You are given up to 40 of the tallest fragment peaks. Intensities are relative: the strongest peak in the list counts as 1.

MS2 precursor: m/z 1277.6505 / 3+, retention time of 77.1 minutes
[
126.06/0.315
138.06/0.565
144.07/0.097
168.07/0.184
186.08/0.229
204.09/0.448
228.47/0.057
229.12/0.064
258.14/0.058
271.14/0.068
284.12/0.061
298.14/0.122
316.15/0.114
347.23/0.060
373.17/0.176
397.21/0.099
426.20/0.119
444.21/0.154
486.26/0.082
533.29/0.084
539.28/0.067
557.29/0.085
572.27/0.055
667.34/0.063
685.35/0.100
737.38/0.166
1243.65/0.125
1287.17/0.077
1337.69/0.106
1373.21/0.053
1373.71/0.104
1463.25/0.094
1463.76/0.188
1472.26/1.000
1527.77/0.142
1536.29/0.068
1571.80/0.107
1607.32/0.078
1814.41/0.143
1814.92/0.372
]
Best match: no reliable match
Precursor neutral mass: 3829.930 Da

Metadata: Taxon: Homo sapiens. Conditions of this sample: strain: HEK-293T; material: nuclear extract; extract: mNeonGreen-Trap immunoprecipitation. The proteins had been digested by trypsin. Instrument: Orbitrap Exploris 480; fragmentation: HCD.